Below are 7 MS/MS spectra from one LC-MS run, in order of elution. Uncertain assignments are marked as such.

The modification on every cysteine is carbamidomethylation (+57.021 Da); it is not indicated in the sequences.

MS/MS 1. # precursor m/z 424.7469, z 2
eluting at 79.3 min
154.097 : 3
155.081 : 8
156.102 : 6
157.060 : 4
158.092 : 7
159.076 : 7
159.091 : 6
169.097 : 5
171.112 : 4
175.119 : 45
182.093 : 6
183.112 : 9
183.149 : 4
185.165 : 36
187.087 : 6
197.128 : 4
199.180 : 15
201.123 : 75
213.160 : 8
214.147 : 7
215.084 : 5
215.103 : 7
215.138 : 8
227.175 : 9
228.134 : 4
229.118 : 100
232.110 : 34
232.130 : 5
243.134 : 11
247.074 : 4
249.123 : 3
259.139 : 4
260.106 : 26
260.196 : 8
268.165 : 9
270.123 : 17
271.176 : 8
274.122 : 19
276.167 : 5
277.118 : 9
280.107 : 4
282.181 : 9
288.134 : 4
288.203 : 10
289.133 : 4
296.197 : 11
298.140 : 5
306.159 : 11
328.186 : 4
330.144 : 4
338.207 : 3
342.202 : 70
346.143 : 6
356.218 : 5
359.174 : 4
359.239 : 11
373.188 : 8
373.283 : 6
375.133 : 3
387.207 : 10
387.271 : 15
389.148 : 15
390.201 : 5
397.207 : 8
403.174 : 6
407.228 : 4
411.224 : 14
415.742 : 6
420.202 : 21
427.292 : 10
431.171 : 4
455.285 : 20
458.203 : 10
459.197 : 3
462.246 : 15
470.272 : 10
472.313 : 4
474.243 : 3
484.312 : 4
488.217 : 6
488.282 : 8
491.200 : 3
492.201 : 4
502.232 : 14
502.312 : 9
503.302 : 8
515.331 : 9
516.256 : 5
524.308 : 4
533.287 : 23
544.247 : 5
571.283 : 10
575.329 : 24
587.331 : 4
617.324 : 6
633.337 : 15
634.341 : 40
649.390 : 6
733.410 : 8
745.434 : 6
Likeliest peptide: TGILWTR picked at isotope +2
Confidence: 0.90
Peak labels: 175.119 y1+, 575.329 y4+, 462.246 y3+, 158.092 y1-NH3+, 159.076 b2+, 159.091 imm(W), 745.434 y6+, 276.167 y2+, 259.139 y2-NH3+

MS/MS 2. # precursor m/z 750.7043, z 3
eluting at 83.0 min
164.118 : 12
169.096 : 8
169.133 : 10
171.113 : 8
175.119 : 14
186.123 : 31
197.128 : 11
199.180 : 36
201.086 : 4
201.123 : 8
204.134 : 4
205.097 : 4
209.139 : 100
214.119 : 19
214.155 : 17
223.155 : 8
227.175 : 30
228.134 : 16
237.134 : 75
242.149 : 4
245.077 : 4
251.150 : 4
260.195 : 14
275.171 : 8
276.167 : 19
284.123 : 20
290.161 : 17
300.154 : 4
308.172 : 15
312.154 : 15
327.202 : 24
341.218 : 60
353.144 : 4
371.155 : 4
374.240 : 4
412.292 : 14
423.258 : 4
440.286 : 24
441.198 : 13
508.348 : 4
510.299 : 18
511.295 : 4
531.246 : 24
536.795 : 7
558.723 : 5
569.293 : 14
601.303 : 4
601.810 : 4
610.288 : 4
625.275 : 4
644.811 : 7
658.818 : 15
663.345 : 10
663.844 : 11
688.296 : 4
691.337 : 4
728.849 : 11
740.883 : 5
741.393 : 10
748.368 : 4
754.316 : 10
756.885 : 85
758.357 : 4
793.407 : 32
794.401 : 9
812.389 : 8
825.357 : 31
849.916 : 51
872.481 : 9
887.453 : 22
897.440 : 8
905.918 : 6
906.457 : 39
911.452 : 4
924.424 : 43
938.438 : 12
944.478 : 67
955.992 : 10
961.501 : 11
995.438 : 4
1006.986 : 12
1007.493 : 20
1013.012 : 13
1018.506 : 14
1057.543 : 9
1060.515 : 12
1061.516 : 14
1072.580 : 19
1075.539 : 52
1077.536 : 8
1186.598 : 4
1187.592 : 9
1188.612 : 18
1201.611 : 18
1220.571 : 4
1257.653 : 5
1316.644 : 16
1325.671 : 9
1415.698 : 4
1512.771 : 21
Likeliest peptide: HVAMADEAVHIGGPAPADSYLK picked at isotope +1
Confidence: 0.99
Peak labels: 209.139 a2+, 237.134 b2+, 944.478 y9-NH3+, 1075.539 y11+, 924.424 b9+, 793.407 y7+, 825.357 b8+, 531.246 b10++, 284.123 int PAD, 1007.493 y20++ isotope, 1188.612 y12+, 510.299 y4+, 290.161 b3-H2O+, 228.134 int IGG, 308.172 b3+, 260.195 y2+, 1018.506 y10+, 1006.986 y20++, 961.501 y9+, 728.849 b15++, 663.844 y13++ isotope, 663.345 y13++, 754.316 b7+, 1057.543 y11-H2O+, 1325.671 y13+, 897.440 y18-NH3++, 644.811 b13++, 625.275 b6+, 423.258 y3+, 371.155 int PADS, 300.154 int EAV

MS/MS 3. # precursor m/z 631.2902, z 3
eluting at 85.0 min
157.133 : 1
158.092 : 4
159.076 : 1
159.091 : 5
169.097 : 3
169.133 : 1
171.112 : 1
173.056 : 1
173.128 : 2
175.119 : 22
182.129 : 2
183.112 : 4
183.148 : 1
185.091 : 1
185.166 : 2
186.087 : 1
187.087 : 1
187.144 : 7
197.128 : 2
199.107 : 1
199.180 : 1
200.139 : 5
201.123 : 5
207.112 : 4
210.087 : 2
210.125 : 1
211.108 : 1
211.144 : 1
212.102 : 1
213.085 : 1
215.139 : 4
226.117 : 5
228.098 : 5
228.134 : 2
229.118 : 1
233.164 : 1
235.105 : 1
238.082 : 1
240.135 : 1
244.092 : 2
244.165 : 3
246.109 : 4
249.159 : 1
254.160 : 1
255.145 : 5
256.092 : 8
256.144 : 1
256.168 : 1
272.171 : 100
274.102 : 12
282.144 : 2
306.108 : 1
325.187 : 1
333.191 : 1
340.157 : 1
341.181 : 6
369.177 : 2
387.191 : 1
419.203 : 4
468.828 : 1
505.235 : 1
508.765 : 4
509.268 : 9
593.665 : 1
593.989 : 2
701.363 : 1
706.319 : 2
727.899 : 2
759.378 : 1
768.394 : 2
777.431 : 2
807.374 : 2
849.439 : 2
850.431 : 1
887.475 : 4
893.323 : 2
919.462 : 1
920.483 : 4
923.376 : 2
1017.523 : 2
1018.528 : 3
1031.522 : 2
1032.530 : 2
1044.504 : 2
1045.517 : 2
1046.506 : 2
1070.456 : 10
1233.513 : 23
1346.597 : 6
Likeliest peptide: DGTIYFSNSTDRFDPR picked at isotope +1
Confidence: 0.35
Lower-ranked matches: DGTLYFSNSTDRFDPR picked at isotope +1 (0.35)
Peak labels (best match): 272.171 y2+, 175.119 y1+, 274.102 b3+, 256.092 b3-H2O+, 187.144 int TI-CO, 255.145 y2-NH3+, 215.139 int TI, 207.112 int FS-CO, 419.203 int DRF, 246.109 a3+, 158.092 y1-NH3+, 369.177 b4-H2O+, 197.128 int TI-H2O, 159.076 int GT, 173.056 b2+, 185.091 int DP-CO, 387.191 b4+, 213.085 int DP, 254.160 y2-H2O+, 235.105 int FS

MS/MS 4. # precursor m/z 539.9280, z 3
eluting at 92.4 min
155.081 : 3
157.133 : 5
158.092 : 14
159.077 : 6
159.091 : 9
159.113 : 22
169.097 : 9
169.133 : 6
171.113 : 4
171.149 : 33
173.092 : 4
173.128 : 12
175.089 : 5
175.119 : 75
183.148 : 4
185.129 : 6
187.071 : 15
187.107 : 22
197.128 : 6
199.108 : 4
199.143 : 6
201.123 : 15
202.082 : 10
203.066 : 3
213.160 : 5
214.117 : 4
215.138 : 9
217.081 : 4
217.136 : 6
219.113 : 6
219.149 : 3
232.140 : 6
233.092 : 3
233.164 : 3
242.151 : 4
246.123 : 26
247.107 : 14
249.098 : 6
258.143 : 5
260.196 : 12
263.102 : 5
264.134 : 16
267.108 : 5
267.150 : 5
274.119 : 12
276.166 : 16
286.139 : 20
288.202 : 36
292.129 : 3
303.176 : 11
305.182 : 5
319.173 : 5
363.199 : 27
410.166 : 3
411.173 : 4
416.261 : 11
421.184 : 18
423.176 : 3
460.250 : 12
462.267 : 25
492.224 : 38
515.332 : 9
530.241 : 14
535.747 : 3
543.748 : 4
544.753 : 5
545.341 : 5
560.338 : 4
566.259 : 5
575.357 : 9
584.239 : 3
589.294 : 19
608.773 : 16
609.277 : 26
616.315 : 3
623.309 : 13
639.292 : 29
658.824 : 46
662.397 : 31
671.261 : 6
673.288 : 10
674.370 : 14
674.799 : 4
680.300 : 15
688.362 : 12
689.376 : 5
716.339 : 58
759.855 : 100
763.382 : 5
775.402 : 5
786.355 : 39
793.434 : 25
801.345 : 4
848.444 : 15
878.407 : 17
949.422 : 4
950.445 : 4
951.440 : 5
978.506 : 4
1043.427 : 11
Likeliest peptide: VSDAFLDSGEIVSTR + a sodium ion in place of a proton (+21.982 Da) (site open)
Confidence: 0.90
Peak labels: 759.855 y14++, 175.119 y1+, 716.339 y13++, 658.824 y12++, 363.199 y3+, 462.267 y4+, 187.107 b2+, 159.113 a2+, 276.166 y2+, 848.444 y8+, 158.092 y1-NH3+, 623.309 y11++, 1043.427 b10+, 575.357 y5+, 169.097 b2-H2O+

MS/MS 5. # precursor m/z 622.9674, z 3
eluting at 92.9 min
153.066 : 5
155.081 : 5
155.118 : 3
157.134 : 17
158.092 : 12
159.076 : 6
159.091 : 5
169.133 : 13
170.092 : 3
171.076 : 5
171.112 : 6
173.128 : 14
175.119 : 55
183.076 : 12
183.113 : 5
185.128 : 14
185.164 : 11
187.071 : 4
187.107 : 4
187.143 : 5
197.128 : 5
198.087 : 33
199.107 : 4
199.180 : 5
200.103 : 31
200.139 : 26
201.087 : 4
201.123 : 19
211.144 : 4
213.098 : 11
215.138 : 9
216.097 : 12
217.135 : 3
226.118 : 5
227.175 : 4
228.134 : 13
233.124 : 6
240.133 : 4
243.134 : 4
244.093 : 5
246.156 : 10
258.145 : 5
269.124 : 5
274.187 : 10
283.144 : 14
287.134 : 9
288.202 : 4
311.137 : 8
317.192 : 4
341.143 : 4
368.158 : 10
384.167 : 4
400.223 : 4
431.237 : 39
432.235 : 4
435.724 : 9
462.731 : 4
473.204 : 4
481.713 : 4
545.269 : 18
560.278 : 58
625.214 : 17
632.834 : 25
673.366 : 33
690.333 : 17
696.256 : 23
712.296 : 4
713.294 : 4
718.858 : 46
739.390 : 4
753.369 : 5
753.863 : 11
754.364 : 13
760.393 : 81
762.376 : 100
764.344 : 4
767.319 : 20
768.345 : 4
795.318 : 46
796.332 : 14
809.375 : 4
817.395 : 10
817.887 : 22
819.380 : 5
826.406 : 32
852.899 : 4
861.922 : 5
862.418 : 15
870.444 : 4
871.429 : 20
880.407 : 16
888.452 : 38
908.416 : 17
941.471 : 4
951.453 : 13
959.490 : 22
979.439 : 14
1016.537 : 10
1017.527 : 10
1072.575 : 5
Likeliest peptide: GSAQSGDAVLAQSLENAAR plus a sodium ion in place of a proton (+21.982 Da), site not determined
Confidence: 0.90
Peak labels: 762.376 y15++, 760.393 y7+, 560.278 y5+, 175.119 y1+, 795.318 b9+, 718.858 y14++, 431.237 y4+, 888.452 y8+, 198.087 b3-H2O+, 673.366 y6+, 826.406 y16++, 200.103 int AQ, 696.256 b8+, 817.887 y16-NH3++, 959.490 y9+, 871.429 y8-NH3+, 201.123 int SL, 625.214 b7+, 908.416 b10+, 157.134 int LA-CO, 880.407 a10+, 185.128 int LA, 979.439 b11+, 173.128 int SL-CO, 951.453 a11+, 754.364 y15-NH3++ isotope, 158.092 y1-NH3+, 216.097 b3+, 753.863 y15-NH3++, 246.156 y2+, 817.395 y16-H2O++, 287.134 int SAQ, 215.138 int LE-CO, 435.724 y8-H2O++, 171.112 int AV, 159.076 int SA, 753.369 y15-H2O++, 244.093 int EN, 1072.575 y10+, 183.113 int SL-H2O, 269.124 int SAQ-H2O, 861.922 y17++, 317.192 y3+, 941.471 y9-H2O+, 870.444 y8-H2O+, 243.134 int LE

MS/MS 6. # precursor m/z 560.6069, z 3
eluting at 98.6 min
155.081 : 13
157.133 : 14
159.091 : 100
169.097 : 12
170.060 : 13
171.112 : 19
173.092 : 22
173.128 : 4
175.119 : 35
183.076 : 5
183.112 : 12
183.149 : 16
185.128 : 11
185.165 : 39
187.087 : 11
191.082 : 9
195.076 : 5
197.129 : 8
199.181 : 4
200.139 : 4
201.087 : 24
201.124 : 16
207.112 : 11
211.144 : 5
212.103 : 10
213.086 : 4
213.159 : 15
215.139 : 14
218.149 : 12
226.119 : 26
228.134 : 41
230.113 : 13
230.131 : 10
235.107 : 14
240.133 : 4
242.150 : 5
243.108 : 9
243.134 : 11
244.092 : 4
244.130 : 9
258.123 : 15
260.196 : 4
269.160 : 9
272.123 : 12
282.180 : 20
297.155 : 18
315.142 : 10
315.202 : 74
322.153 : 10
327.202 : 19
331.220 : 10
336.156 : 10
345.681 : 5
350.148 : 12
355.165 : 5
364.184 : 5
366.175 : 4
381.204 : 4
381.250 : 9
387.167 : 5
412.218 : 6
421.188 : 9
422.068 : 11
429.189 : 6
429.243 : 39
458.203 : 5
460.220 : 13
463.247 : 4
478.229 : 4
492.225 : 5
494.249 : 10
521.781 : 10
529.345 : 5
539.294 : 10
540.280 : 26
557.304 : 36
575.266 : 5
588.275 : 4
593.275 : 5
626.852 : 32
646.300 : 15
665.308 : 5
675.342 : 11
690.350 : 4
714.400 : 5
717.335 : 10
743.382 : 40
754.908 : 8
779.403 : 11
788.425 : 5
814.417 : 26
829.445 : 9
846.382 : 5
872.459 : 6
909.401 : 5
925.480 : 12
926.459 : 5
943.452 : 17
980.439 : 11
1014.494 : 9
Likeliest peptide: AATAYWAEAWQNPAK picked at isotope +2
Confidence: 0.99
Peak labels: 159.091 imm(W), 315.202 y3+, 743.382 y6+, 429.243 y4+, 557.304 y5+, 226.119 b3-H2O+, 540.280 y5-NH3+, 814.417 y7+, 297.155 b4-H2O+, 943.452 y8+, 201.124 y2-NH3+, 646.300 b6-H2O+, 460.220 b5-H2O+, 272.123 int AEA, 218.149 y2+, 717.335 b7-H2O+, 336.156 int TAY, 421.188 int AYW, 244.130 b3+, 1014.494 y9+, 412.218 y4-NH3+, 429.189 int WQN, 492.225 int AYWA, 458.203 int WAEA, 846.382 b8-H2O+, 387.167 int WAE, 200.139 y2-H2O+, 478.229 b5+

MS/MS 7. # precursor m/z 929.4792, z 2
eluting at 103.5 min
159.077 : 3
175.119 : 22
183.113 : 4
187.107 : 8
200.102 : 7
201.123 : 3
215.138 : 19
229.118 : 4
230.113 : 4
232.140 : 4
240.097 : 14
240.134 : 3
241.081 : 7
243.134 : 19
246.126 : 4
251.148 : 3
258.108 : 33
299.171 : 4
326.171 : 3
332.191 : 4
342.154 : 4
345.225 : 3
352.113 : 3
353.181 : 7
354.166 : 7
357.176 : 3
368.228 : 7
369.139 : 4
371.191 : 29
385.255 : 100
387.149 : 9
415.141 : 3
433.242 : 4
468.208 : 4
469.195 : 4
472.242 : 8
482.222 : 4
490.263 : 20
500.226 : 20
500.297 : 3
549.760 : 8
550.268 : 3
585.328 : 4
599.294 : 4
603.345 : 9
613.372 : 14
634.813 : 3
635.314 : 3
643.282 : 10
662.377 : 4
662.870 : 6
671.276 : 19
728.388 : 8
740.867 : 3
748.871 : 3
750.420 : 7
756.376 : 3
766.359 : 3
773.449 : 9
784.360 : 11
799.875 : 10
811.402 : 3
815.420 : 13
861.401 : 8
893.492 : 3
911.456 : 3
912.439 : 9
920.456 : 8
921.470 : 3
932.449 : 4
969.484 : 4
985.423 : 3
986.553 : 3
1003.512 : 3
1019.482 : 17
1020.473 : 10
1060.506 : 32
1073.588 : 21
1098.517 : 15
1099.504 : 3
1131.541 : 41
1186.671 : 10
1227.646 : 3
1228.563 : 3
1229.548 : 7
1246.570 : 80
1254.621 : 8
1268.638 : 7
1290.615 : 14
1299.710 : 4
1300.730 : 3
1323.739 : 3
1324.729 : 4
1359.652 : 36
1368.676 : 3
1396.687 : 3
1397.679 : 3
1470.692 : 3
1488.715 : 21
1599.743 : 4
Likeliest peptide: DVDGFHISNVGLLGTGQK picked at isotope +1
Confidence: 0.99
Peak labels: 1073.588 y11+, 490.263 y5+, 671.276 b6+, 784.360 b7+, 643.282 a6+, 1186.671 y12+, 603.345 y6+, 387.149 b4+, 773.449 y8+, 1254.621 b12+, 472.242 y5-H2O+, 920.456 precursor-NH3++, 187.107 a2+, 332.191 y3+, 369.139 b4-H2O+, 585.328 y6-H2O+, 433.242 y4+, 662.377 y13++, 1323.739 y13+, 986.553 y10+, 766.359 b7-H2O+, 985.423 b9+

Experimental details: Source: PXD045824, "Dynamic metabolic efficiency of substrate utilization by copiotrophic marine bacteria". Species in the dataset: Alteromonas macleodii and Ruegeria pomeroyi DSS-3. Sample details: strain: DSS-3; material: cells; medium: acetate. Digest: trypsin. The instrument used was Orbitrap Fusion.